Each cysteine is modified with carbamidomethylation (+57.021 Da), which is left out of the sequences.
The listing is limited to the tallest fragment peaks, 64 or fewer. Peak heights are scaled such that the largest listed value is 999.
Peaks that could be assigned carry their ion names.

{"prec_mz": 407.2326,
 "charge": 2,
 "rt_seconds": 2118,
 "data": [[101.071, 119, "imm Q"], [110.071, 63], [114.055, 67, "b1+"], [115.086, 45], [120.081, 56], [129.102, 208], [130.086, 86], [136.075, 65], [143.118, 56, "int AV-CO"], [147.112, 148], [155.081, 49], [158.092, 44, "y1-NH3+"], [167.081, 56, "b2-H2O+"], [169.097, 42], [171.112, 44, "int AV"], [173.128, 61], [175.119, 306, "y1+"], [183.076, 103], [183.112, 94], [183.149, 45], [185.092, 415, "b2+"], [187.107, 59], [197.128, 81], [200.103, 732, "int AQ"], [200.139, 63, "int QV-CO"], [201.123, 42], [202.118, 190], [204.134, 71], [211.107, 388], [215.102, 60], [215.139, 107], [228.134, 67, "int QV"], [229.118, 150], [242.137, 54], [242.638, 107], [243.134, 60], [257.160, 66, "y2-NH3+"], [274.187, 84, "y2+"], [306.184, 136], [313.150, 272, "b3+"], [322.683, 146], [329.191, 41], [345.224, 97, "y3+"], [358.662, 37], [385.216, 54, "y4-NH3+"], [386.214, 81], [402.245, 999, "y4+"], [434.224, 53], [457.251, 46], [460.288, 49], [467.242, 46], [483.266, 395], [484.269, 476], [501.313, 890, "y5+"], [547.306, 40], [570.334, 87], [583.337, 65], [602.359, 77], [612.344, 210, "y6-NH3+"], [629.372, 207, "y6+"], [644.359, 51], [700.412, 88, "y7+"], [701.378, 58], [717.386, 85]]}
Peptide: [Acetyl]-AAQVGAVR (confidence 99%)
Mods: acetylation on the N-terminus
Organism: Homo sapiens
Residues whose order the peaks leave open: none

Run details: Biological source: Homo sapiens. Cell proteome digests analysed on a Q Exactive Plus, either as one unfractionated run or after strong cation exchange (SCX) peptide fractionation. Sample details: method: strong cation exchange fractionation; extract: strong cation exchange peptide fraction; fraction: SCX fraction 2. The fragments were produced by HCD.